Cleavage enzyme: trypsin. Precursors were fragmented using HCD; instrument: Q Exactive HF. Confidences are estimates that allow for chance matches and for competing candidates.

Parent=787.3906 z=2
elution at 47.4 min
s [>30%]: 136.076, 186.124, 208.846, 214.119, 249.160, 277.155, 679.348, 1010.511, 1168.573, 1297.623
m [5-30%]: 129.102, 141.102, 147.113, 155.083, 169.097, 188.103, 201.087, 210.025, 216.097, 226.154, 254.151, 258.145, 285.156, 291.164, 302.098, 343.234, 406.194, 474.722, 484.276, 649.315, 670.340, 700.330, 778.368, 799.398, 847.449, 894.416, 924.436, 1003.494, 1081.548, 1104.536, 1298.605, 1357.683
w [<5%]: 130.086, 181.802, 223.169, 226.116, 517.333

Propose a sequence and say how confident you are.
YLESAYDSQKLEK
Confidence in the match: 0.99

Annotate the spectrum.
249.160 → a2
277.155 → b2
136.076 → Y immonium
1168.573 → y10
1297.623 → y11
1010.511 → y8
147.113 → y1
649.315 → y11²⁺
847.449 → y7
129.102 → y1-H2O
1081.548 → y9
406.194 → b3
258.145 → y2-H2O
517.333 → y4
130.086 → y1-NH3

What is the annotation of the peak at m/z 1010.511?
The signal at m/z 1010.511 corresponds to y8, namely the last 8 residues (YDSQKLEK), charge 1+.

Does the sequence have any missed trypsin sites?
Count: 1. Location: after K10.